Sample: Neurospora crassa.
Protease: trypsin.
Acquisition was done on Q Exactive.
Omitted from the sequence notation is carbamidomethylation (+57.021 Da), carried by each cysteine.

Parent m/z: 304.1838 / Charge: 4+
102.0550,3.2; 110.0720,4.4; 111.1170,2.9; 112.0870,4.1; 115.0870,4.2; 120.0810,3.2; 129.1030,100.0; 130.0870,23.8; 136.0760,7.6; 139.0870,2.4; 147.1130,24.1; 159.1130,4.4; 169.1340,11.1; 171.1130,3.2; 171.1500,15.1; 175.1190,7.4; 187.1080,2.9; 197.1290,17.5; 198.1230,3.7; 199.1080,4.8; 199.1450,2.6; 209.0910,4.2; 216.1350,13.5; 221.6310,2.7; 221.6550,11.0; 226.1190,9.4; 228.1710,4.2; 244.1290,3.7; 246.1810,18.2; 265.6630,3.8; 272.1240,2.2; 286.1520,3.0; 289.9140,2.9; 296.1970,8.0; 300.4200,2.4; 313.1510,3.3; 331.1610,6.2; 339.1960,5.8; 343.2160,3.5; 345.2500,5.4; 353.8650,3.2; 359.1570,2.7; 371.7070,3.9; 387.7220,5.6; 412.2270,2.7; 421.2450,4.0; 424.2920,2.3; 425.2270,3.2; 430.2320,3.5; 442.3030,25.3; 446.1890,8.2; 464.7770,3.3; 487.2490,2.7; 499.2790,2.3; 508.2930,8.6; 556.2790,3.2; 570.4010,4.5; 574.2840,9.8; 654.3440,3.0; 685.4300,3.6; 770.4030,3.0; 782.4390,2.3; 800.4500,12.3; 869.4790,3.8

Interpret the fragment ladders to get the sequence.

From precursor m/z 304.1838 and charge 4+, the neutral mass comes to 1212.706 Da.

y ladder, starting at 19.018 for water plus a proton, read from the C-terminus:
y1 147.1130: +128.0952 = K
y2 246.1810: +99.0680 = V
y3 345.2500: +99.0690 = V
y4 442.3030: +97.0530 = P
y5 570.4010: +128.0980 = K
y6 685.4300: +115.0290 = D
y7 800.4500: +115.0200 = D
Delta mass, final y ion to intact peptide (MH+): 413.26 = an open gap

b series, N-terminal end first, starting from the mass of a proton (1.007):
b2 199.1450: +198.1377 = maybe V + V
b ion 869.4790: +670.3340 = an open gap
Spacing between the final b ion and MH+ minus water: 326.22 = an open gap

Joining the ladders at b 199.1450 and y 800.4500: 215.13 = possibly K + S

From these steps alone: {198.1377}{215.13}DDKPVVK.

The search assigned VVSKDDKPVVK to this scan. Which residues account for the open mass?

VV accounts for the 198.1377 gap (calc. 198.137).
SK accounts for the 215.13 gap (calc. 215.127).
Its calculated mass is 1212.708 Da, and the precursor gives 1212.706.

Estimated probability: 99%
Interpreted peaks:
147.1130 y1
246.1810 y2
345.2500 y3
442.3030 y4
221.6550 y4++
570.4010 y5
685.4300 y6
343.2160 y6++
800.4500 y7
464.7770 y8++
508.2930 y9++
339.1960 y9+++
199.1450 b2
869.4790 b8
129.1030 y1-H2O
130.0870 y1-NH3
228.1710 y2-H2O
424.2920 y4-H2O
782.4390 y7-H2O
171.1500 a2
296.1970 internal PVV
313.1510 internal SKD-H2O
331.1610 internal SKD
359.1570 internal KDD
430.2320 internal VSKD
446.1890 internal SKDD
487.2490 internal KDDK